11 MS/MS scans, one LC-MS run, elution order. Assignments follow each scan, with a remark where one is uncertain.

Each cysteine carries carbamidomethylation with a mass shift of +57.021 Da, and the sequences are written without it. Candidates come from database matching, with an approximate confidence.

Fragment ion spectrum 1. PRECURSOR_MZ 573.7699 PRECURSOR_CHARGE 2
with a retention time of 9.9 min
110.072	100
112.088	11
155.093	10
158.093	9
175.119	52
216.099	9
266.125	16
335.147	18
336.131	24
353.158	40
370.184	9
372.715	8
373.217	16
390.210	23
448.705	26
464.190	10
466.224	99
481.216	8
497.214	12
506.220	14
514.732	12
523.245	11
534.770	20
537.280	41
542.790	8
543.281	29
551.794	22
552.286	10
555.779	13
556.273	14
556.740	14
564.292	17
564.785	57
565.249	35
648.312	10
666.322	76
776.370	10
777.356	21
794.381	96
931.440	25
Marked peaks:
175.12	y1 +R
390.21	y4 +GTG
537.28	y5 +F
666.32	y6 +E
794.38	y7 +Q
931.44	y8 +H
466.22	y8^2
523.25	y9^2 +N
216.10	b2 +TN
353.16	b3 +H
481.22	b4 +Q
158.09	y1-NH3
648.31	y6-H2O
776.37	y7-H2O
777.36	y7-NH3
514.73	y9-NH3^2
335.15	b3-H2O
336.13	b3-NH3
464.19	b4-NH3
266.13	int HQ
110.07	imm. H
112.09	imm. R-NH3
Shortlist:
- TNHQEFGTGR	0.99
Molecular formula: C47H71N17O17
Precursor error: +3.4 ppm
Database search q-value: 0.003
Precursor neutral mass: 1145.525 Da
Specificity: one end was not made by the enzyme

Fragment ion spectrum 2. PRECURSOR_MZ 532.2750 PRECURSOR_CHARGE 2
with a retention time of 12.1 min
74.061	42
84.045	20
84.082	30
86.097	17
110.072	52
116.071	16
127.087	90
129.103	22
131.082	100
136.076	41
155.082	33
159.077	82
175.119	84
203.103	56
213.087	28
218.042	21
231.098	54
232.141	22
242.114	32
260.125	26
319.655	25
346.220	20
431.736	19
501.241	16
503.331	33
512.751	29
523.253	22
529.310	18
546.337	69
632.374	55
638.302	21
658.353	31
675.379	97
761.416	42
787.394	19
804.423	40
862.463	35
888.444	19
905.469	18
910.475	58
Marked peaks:
175.12	y1 +R
346.22	y2 +K(+43.01)
546.34	y4 +SI
675.38	y5 +E
804.42	y6 +E
905.47	y7 +T
159.08	b2 +SA
260.13	b3 +T
529.31	y4-NH3
658.35	y5-NH3
787.39	y6-NH3
888.44	y7-NH3
242.11	b3-H2O
131.08	a2
203.10	int TE-CO
213.09	int TE-H2O
231.10	int TE
74.06	imm. T
84.05	imm. E-H2O
86.10	imm. L/I
Shortlist:
- SATEESIK(+43.01)R	0.90
Molecular formula: C42H74N14O18
Precursor error: +4.6 ppm
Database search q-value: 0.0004
Precursor neutral mass: 1062.535 Da

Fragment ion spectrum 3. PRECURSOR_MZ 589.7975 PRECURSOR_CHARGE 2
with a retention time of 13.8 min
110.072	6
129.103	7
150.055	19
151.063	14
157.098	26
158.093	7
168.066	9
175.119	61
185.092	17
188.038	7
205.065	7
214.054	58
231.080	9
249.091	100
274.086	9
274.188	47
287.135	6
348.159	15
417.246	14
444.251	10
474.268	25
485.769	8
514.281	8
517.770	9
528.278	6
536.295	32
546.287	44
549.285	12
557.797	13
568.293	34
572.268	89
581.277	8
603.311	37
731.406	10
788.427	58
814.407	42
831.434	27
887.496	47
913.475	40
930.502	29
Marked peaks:
175.12	y1 +R
274.19	y2 +V
474.27	y4 +AE
603.31	y5 +E
731.41	y6 +K
788.43	y7 +G
887.50	y8 +V
444.25	y8^2
517.77	y9^2 +M(+15.99)
158.09	y1-NH3
485.77	y9-CH4SO^2
274.09	b2-H2O
557.80	precursor-CH4SO^2
Shortlist:
- (+43.01)-TM(+15.99)VGKEAEVR	0.65
- TM(+15.99)VGK(+43.01)EAEVR	0.15
Precursor neutral mass: 1177.580 Da

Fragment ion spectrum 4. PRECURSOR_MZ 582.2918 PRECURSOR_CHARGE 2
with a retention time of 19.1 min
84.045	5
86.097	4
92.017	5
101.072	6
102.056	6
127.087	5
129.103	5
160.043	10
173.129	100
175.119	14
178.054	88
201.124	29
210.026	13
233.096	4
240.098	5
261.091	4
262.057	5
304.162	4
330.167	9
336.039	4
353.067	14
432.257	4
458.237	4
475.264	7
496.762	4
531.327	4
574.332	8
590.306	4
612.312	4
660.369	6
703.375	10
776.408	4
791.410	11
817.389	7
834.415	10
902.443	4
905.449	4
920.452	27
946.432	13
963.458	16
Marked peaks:
175.12	y1 +R
304.16	y2 +E
475.26	y3 +K(+43.01)
574.33	y4 +V
703.38	y5 +E
834.42	y6 +M
963.46	y7 +E
201.12	b2 +TV
330.17	b3 +E
458.24	y3-NH3
817.39	y6-NH3
946.43	y7-NH3
173.13	a2
233.10	int EM-CO
261.09	int EM
84.05	imm. E-H2O
102.06	imm. E
Shortlist:
- TVEMEVK(+43.01)ER	0.90
Molecular formula: C47H82N14O18S
Precursor error: +3.3 ppm
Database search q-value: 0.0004
Precursor neutral mass: 1162.569 Da

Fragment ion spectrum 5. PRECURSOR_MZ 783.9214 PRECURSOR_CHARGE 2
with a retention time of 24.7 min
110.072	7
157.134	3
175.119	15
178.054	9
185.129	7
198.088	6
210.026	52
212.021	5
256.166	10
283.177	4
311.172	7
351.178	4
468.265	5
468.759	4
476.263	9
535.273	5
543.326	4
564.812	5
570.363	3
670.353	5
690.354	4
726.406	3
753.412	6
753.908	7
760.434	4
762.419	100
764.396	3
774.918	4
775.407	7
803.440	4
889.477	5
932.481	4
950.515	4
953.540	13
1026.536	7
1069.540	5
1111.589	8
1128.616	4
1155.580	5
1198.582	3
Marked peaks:
175.12	y1 +R
690.35	y5
803.44	y6 +L
932.48	y7 +E
1069.54	y8 +H
535.27	y8^2
1198.58	y9 +E
185.13	b2 +LA
256.17	b3 +A
764.40	b7
157.13	a2
774.92	precursor-H2O^2
775.41	precursor-NH3^2
110.07	imm. H
Shortlist:
- LAALEHELSEK(+43.01)QR	0.85
Molecular formula: C66H111N21O23
Precursor error: +7.7 ppm
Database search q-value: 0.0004
Precursor neutral mass: 1565.828 Da

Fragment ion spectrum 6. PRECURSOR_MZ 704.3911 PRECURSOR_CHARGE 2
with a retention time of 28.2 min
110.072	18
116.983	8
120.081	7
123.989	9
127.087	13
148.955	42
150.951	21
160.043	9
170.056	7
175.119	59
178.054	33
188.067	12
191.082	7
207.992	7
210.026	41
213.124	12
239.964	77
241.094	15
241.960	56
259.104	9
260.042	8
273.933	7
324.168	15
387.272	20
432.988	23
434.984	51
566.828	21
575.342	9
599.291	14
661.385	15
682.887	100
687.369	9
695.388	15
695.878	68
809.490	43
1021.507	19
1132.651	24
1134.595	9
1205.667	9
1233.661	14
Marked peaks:
175.12	y1 +R
387.27	y3 +LV
809.49	y7
575.34	y10^2 +PSR
188.07	b2 +(+43.01)-GS
259.10	b3 +A
599.29	b6 +PSR
1021.51	b10
1134.60	b11 +L
1233.66	b12 +V
1132.65	y10-NH3
566.83	y10-NH3^2
170.06	b2-H2O
241.09	b3-H2O
1205.67	a12
695.39	precursor-H2O^2
695.88	precursor-NH3^2
Shortlist:
- (+43.01)-GSAPSRPPVELVR	0.80
Precursor neutral mass: 1406.768 Da

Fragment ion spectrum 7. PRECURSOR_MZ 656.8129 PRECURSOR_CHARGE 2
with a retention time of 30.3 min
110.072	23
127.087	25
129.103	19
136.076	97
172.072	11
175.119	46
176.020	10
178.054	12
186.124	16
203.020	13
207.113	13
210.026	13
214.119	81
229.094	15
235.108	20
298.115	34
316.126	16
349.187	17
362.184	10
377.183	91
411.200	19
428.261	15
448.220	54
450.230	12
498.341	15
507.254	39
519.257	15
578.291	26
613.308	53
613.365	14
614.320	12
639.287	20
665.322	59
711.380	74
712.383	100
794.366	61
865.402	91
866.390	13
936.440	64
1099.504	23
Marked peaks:
175.12	y1 +R
450.23	y4 +SST
507.25	y5 +G
578.29	y6 +A
665.32	y7 +S
794.37	y8 +E
865.40	y9 +A
936.44	y10 +A
1099.50	y11 +Y
214.12	b2 +(+43.01)-GI
377.18	b3 +Y
448.22	b4 +A
519.26	b5 +A
186.12	a2
349.19	a3
207.11	int YA-CO
235.11	int YA
136.08	imm. Y
Shortlist:
- (+43.01)-GIYAAESAGSSTR	0.90
Molecular formula: C53H85N17O22
Precursor error: +4.4 ppm
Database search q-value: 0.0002
Precursor neutral mass: 1311.611 Da

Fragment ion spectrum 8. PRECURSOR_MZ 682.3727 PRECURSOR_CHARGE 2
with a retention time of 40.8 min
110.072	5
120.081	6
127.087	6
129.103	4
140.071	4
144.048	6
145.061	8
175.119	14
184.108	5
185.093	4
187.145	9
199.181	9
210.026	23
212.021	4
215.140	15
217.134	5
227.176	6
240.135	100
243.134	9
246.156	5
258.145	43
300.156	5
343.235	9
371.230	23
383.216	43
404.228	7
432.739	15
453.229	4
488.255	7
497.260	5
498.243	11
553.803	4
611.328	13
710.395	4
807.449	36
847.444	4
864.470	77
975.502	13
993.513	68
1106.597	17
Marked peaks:
175.12	y1 +R
246.16	y2 +A
383.22	y3 +H
498.24	y4 +D
611.33	y5 +L
710.40	y6 +V
807.45	y7 +P
404.23	y7^2
864.47	y8 +G
432.74	y8^2
993.51	y9 +E
497.26	y9^2
1106.60	y10 +I
553.80	y10^2
145.06	b1 +(+43.01)-T
258.15	b2 +L
371.23	b3 +I
847.44	y8-NH3
975.50	y9-H2O
488.26	y9-H2O^2
240.14	b2-H2O
343.24	a3
199.18	int LI-CO
215.14	int IE-CO
227.18	int LI
243.13	int IE
300.16	int IEG
110.07	imm. H
Shortlist:
- (+43.01)-TLIEGPVLDHAR	0.90
Molecular formula: C59H98N18O19
Precursor error: +3.9 ppm
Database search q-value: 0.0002
Precursor neutral mass: 1362.731 Da

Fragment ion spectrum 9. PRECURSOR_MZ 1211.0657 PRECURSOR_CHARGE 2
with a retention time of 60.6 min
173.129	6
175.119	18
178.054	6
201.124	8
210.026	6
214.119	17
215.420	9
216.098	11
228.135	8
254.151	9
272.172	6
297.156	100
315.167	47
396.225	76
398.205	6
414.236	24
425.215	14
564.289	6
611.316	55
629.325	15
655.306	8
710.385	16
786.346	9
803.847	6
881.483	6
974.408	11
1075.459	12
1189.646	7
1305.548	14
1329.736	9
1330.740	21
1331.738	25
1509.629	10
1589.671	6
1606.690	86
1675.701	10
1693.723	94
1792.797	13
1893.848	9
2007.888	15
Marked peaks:
175.12	y1 +R
425.22	y3 +SY
655.31	y5 +TE
786.35	y6 +M
974.41	y8 +GM
1075.46	y9 +T
1305.55	y11 +TE
1509.63	y13 +GF
1606.69	y14 +P
803.85	y14^2
1693.72	y15 +S
1792.80	y16 +V
1893.85	y17 +T
2007.89	y18 +N
214.12	b2 +(+43.01)-GI
315.17	b3 +T
414.24	b4 +V
629.33	b6 +NT
1589.67	y14-NH3
1675.70	y15-H2O
297.16	b3-H2O
396.23	b4-H2O
611.32	b6-H2O
710.39	b7-H2O
173.13	int TV-CO
201.12	int TV
216.10	int NT
Shortlist:
- (+43.01)-GITVNTVSPGFTETGMMTESYR	0.90
Molecular formula: C102H161N27O37S2
Precursor error: +7.4 ppm
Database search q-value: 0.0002
Precursor neutral mass: 2420.117 Da

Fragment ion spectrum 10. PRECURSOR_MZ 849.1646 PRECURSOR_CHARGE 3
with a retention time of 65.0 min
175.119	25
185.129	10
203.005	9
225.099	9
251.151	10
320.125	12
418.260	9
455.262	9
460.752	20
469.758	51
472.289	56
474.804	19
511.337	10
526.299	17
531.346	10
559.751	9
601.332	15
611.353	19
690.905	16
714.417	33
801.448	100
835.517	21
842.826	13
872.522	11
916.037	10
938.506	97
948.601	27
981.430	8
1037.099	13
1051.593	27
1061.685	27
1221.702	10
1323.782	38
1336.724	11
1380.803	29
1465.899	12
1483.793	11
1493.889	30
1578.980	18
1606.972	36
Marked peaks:
175.12	y1 +R
472.29	y4 +PSL
601.33	y5 +E
714.42	y6 +L
801.45	y7 +S
938.51	y8 +H
469.76	y8^2
1051.59	y9 +I
526.30	y9^2
1221.70	y11 +GL
611.35	y11^2
1336.72	y12 +D
1483.79	y13 +F
185.13	b2 +AI
511.34	b5 +LGR
835.52	b8 +PQV
418.26	b8^2
948.60	b9 +L
474.80	b9^2
1061.69	b10 +I
531.35	b10^2
1323.78	b12 +FD
1380.80	b13 +G
690.91	b13^2
1493.89	b14 +L
1606.97	b15 +I
872.52	b16^2 +H
916.04	b17^2 +S
1037.10	b19^2 +LE
455.26	y4-NH3
460.75	y8-H2O^2
1465.90	a14
1578.98	a15
842.83	precursor-H2O^3
225.10	int HS
251.15	int IH
320.13	int FDG
Shortlist:
- AILGRPQVLIFDGLIHSLEPSLR isolated at M+1	0.99
Molecular formula: C117H194N32O31
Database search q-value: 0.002
Precursor neutral mass: 2544.472 Da (M+1 peak)

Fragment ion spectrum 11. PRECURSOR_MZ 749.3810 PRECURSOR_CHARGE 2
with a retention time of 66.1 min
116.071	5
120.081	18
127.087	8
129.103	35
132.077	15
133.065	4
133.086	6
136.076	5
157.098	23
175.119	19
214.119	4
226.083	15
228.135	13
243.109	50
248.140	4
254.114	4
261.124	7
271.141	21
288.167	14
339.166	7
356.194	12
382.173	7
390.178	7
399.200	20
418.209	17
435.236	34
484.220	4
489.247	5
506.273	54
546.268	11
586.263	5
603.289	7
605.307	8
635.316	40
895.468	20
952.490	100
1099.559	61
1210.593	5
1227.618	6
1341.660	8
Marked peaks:
175.12	y1 +R
435.24	y3 +PY
506.27	y4 +A
635.32	y5 +E
895.47	y7 +FI
952.49	y8 +G
1099.56	y9 +F
1227.62	y10 +Q
1341.66	y11 +N
157.10	b1 +(+43.01)-I
271.14	b2 +N
399.20	b3 +Q
546.27	b4 +F
603.29	b5 +G
418.21	y3-NH3
489.25	y4-NH3
1210.59	y10-NH3
605.31	y10-H2O^2
254.11	b2-NH3
382.17	b3-NH3
586.26	b5-NH3
129.10	a1
243.11	int NQ
261.12	int PY
390.18	int NQF
120.08	imm. F
136.08	imm. Y
Shortlist:
- (+43.01)-INQFGFIEAPYR	0.85
Molecular formula: C70H100N18O19
Precursor error: +4.2 ppm
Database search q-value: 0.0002
Precursor neutral mass: 1496.747 Da

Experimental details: Sample: Candidatus Nitrospira inopinata. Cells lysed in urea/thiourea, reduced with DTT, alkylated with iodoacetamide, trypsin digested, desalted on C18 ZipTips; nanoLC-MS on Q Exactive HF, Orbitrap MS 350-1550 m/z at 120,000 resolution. The digestion used trypsin. How were the spectra acquired? On Q Exactive HF, using HCD.